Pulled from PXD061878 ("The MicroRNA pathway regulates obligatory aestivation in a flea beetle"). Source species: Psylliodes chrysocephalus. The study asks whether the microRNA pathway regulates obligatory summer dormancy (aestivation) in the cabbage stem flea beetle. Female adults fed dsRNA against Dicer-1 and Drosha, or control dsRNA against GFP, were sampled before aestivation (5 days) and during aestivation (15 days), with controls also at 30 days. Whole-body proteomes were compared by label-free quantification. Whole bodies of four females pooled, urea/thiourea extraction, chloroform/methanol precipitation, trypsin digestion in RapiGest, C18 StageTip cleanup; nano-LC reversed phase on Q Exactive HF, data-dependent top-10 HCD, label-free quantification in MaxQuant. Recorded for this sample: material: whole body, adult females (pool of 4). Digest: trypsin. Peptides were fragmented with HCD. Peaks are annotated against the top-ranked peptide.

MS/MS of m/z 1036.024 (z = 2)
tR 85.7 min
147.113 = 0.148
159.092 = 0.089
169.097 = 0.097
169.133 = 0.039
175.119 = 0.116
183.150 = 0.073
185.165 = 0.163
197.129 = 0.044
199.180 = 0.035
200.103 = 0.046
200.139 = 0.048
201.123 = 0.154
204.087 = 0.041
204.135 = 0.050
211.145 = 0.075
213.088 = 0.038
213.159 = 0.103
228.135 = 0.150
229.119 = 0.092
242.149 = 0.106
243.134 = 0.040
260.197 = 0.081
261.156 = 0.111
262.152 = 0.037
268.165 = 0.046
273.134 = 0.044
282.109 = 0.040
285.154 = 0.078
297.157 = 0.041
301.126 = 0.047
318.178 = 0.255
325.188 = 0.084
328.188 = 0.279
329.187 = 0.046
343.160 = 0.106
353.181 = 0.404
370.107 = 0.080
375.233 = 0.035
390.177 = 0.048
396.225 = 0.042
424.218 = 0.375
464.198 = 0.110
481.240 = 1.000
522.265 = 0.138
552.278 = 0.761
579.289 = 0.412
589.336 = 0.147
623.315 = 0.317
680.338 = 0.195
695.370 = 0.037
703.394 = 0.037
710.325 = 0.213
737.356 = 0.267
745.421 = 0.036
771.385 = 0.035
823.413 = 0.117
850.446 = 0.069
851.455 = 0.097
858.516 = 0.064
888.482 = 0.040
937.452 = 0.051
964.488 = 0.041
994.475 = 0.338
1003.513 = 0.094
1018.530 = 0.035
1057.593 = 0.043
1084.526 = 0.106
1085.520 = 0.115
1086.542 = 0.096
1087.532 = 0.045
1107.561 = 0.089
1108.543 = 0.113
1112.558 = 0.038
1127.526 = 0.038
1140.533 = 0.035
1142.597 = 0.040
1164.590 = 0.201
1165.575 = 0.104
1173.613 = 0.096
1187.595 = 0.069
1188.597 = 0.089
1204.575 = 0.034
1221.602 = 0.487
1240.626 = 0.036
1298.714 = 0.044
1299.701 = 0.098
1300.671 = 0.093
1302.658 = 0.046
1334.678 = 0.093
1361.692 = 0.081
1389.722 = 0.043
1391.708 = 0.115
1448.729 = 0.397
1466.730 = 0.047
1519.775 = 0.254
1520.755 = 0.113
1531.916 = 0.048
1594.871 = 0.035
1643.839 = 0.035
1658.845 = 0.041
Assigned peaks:
y1	147.113
a2	197.129
int. QA	200.103
int. NL-CO	200.139
y2	204.135
int. NL	228.135
int. LQ	242.149
y3	261.156
int. LGN	285.154
y4	318.178
a3	325.188
b3	353.181
a4	396.225
b4	424.218
b5	481.240
y6	522.265
b6	552.278
y7	579.289
b7	623.315
b8	680.338
y8	710.325
b9	737.356
y9	823.413
b10	850.446
y10	937.452
b12	964.488
y11	994.475
y12	1107.561
y13	1164.590
y14-NH3	1204.575
y14	1221.602
y15	1334.678
y16	1391.708
y17	1448.729
y18	1519.775
Candidates, best first:
- [Gln->pyro-Glu]-QLQAGAAGGLGGLGNLMGGFGGGK | 99%
Modifications: cyclisation to pyroglutamate on the N-terminus
Molecular formula: C89H143N27O28S
Monoisotopic mass: 2070.0317 Da
Intensity explained: 62%
Bonds covered: 20 of 23
Species: Psylliodes chrysocephalus
Residues the ladder does not order: Q1-Q3, G19-F20